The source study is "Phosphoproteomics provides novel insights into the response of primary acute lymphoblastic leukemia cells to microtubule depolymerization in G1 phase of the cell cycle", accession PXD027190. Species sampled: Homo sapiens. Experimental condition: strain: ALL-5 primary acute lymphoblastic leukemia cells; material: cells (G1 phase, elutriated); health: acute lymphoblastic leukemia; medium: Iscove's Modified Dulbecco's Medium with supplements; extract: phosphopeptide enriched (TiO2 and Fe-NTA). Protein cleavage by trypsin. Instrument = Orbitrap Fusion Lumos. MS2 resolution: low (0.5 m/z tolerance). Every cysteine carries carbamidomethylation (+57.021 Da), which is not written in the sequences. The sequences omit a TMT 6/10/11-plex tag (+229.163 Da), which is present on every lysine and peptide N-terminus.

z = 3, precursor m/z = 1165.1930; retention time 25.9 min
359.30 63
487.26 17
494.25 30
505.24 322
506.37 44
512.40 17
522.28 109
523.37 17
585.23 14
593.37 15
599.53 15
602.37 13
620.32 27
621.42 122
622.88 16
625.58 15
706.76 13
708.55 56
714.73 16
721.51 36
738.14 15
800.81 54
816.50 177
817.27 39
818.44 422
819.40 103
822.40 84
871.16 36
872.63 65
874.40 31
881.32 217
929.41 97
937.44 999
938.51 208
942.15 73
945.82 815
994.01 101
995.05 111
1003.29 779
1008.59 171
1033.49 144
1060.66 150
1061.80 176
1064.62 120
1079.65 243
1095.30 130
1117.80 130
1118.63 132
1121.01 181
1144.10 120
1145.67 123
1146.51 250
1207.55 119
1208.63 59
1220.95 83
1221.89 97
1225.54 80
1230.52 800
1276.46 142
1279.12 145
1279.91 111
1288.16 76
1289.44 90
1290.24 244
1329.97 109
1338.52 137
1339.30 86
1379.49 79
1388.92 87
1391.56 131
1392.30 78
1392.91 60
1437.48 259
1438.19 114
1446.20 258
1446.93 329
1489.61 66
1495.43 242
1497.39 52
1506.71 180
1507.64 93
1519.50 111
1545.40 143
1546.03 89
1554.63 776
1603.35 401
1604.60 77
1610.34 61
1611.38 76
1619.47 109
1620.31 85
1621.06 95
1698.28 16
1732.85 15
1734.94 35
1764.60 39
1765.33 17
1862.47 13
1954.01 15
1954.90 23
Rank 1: EYVSNDAAQS[Phospho]DDEEKLQSQPTDTDGGR
Probability correct: 0.99
Theoretical neutral mass: 3492.5572 Da
Error: +0.0 ppm
Cleavages seen: 21 of 26
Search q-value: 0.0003
Protein match: WD repeat-containing protein 44 (WDR44, Q5JSH3)
Species: Homo sapiens
Precursor neutral mass: 3492.557 Da
Matched peaks: 937.44 = b6+, 945.82 = y15++, 1003.29 = y16++, 1554.63 = b24-H3PO4++, 818.44 = y8+, 1603.35 = b24++, 505.24 = y5+, 1437.48 = y24++ or b21++, 1446.20 = b22-H3PO4++, 1079.65 = b8+, 1495.43 = b22++, 881.32 = y14++, 938.51 = b6+ iso1, 1506.71 = b12-H3PO4+, 816.50 = y13++, 1061.80 = b15-H3PO4++, 1008.59 = b7+, 1060.66 = y17++, 1279.12 = y21++, 1033.49 = y10+, 1338.52 = b20-H3PO4++ or b19++, 1391.56 = b11-H3PO4+, 1095.30 = y18-H3PO4++, 621.42 = b3+, 1144.10 = y18++, 1207.55 = b9+, 1519.50 = y26-H3PO4++, 522.28 = b2+, 819.40 = y8+ iso1, 994.01 = y16-H2O++, 929.41 = y9-NH3+ or y23+++, 1507.64 = b12-H3PO4+ iso1, 1546.03 = b23++, 1388.92 = b21-H3PO4++, 822.40 = b5+, 1225.54 = b18-H3PO4++, 1604.60 = b12+, 1611.38 = b26-H3PO4++, 1489.61 = b11+, 359.30 = b1+, 1208.63 = b9+ iso1, 708.55 = b4+, 506.37 = y5+ iso1, 1764.60 = b14-H3PO4+, 721.51 = y7+, 494.25 = a2+, 620.32 = y6+, 523.37 = b2+ iso1